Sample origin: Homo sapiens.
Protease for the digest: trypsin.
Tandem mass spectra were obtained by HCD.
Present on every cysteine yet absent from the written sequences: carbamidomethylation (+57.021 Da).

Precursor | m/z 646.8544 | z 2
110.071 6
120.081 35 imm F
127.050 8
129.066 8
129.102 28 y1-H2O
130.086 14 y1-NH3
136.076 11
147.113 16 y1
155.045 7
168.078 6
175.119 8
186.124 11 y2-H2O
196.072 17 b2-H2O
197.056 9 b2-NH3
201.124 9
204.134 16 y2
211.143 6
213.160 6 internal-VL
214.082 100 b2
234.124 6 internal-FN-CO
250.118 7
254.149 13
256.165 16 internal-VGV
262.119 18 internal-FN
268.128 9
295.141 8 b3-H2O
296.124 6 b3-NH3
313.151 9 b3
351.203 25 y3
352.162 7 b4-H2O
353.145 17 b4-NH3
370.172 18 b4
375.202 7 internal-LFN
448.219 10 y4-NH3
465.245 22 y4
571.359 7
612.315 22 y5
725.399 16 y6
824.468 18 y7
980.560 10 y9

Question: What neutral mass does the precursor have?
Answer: Multiplying (m/z − 1.00728) by 2 gives a neutral mass of 1291.694 Da.

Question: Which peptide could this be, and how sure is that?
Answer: [Acetyl]-GNVGVVLFNFGK
Conf.: 99%
Alternative assignments: n/a

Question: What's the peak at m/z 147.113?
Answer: The identity of the m/z 147.113 peak is y1: the last residue (K), charge 1+.

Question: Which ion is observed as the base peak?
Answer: At m/z 214.082: b2, corresponding to the first 2 residues (GN), charge 1+.

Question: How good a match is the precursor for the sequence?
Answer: That is an error of +1.4 ppm, since the calculated m/z is 646.8535.